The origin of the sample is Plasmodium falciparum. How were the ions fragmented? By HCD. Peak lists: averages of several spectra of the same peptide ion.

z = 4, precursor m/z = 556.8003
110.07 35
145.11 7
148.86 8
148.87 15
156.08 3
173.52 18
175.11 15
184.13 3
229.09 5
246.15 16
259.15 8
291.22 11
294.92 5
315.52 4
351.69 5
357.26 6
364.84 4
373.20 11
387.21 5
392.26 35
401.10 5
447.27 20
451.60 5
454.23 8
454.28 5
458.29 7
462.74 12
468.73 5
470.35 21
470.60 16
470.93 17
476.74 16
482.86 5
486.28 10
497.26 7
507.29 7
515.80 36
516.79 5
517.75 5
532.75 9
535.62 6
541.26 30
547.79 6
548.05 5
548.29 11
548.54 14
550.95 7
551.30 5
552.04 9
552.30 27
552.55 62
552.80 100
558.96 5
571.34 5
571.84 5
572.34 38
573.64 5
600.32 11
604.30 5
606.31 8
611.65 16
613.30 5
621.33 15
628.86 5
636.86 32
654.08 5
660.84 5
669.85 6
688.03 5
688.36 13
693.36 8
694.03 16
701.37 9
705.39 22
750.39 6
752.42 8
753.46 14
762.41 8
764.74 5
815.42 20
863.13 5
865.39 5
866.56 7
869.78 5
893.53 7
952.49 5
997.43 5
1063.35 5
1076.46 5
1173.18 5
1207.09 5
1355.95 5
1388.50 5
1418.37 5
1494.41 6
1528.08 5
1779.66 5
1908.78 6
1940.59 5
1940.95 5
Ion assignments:
mz,ion
291.22,y(1) +K[iTRAQ4plex]
392.26,y(2) +T
507.29,y(3) +D
621.33,y(4) +N
893.53,y(5) +K[iTRAQ4plex]
447.27,y(5)^2
515.80,y(6)^2 +H
572.34,y(7)^2 +I
636.86,y(8)^2 +E
705.39,y(9)^2 +H
470.60,y(9)^3
762.41,y(10)^2 +N
259.15,b(1) +[iTRAQ4plex]-N
373.20,b(2) +N
486.28,b(3) +L
600.32,b(4) +N
701.37,b(5) +T
815.42,b(6) +N
476.74,b(7)^2 +H
541.26,b(8)^2 +E
611.65,b(13)^3
604.30,y(4)-17
532.75,b(8)-17^2
458.29,a(3)
552.30,prec-18^4
552.55,prec-17^4
110.07,imm(H)
145.11,cleaved tag
470.93,y(9)^3 isotope
552.80,prec-17^4 isotope
Peptide call: [iTRAQ4plex]-NNLNTNHEIHK[iTRAQ4plex]NDTK[iTRAQ4plex] (confidence 99%)
Formula: C85[13C]9H154N29[15N]3O30; Calculated mass: 2223.1722 Da; Share of listed intensity explained: 57%; Bonds covered: 14 of 14